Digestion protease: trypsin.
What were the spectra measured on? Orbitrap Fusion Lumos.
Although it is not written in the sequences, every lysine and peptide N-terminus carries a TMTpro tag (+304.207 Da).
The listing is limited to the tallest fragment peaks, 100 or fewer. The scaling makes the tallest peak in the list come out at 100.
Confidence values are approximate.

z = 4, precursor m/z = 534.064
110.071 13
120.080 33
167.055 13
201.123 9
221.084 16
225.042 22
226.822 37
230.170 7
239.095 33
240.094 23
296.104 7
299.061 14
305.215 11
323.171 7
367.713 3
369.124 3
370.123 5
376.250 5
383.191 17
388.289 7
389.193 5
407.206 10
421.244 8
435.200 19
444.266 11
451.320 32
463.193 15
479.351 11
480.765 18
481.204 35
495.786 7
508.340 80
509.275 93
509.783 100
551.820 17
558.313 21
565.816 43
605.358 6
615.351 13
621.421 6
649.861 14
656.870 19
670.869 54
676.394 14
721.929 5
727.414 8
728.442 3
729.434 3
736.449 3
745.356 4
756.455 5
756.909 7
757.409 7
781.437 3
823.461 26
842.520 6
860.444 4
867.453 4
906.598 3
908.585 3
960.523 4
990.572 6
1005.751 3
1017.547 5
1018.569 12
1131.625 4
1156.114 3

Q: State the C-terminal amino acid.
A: Residue: lysine (K).

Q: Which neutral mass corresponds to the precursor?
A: In daltons, 2132.227, from (m/z − 1.00728) × 4.

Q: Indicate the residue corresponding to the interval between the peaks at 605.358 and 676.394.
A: Delta = 71.036; match: alanine (A) (residue mass 71.037).

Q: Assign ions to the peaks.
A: y1 +K at 451.320, y2 +G at 508.340, y3 +L at 621.421, y4 +D at 736.449, b3 +QAT at 605.358, b4 +A at 676.394, b5 +F at 823.461, b6 +H at 960.523, b6^2 at 480.765, b7 +G at 1017.547, b7^2 at 509.275, b8^2 +I at 565.816, b10^2 +PA at 649.861, b12^2 +VD at 756.909, int(PAVD) at 383.191, imm(H) at 110.071, imm(F) at 120.080, tag ion at 305.215, b12^2+i at 757.409

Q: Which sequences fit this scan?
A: QATAFHGIPAVDLGK
Estimated confidence: 0.95
Other possibilities: none

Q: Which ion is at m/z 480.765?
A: m/z 480.765: b6^2, the first 6 residues (QATAFH), charge 2+.

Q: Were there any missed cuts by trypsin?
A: There are none.